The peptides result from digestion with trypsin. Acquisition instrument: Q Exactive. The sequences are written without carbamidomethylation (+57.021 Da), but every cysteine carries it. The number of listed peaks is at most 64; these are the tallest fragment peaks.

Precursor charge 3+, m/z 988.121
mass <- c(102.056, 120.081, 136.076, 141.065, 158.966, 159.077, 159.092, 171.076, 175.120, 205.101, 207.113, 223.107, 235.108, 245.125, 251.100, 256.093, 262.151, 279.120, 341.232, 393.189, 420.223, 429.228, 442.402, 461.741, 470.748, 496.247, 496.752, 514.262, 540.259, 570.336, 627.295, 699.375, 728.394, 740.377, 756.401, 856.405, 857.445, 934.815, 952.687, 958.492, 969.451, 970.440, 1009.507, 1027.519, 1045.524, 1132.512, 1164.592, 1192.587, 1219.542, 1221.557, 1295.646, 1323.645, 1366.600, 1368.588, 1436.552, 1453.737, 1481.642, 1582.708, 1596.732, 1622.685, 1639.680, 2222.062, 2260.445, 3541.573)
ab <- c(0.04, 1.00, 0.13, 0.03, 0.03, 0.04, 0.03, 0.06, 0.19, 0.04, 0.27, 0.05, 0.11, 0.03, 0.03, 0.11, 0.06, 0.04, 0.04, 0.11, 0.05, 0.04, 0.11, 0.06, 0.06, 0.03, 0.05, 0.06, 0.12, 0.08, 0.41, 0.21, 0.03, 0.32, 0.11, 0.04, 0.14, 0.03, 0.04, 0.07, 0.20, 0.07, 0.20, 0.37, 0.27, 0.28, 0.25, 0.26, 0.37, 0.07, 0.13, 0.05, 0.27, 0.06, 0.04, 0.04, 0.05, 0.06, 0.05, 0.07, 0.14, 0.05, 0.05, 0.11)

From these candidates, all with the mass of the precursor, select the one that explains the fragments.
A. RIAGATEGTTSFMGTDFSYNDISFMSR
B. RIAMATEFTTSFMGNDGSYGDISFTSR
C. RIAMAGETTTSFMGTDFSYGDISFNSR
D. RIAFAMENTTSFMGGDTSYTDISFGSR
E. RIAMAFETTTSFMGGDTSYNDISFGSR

A: RIAGATEGTTSFMGTDFSYNDISFMSR. The number of matched b and y ions is 24 for A, 4 for B, 3 for C, 4 for D and 3 for E.

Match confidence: 99%
Marked peaks:
175.120	y1
262.151	y2
393.189	y3
540.259	y4
627.295	y5
740.377	y6
969.451	y8
1132.512	y9
1219.542	y10
1366.600	y11
1481.642	y12
1582.708	y13
1639.680	y14
341.232	b3
570.336	b6
699.375	b7
756.401	b8
857.445	b9
429.228	b9^2
958.492	b10
1045.524	b11
1192.587	b12
1323.645	b13
1596.732	b16
245.125	y2-NH3
1622.685	y14-NH3
420.223	b9-H2O^2
470.748	b10-H2O^2
1027.519	b11-H2O
514.262	b11-H2O^2
1295.646	a13
141.065	GT-H2O internal
159.077	GT internal
207.113	SF-CO internal
223.107	SY-CO internal
235.108	SF internal
251.100	SY internal
102.056	immonium E
120.081	immonium F
136.076	immonium Y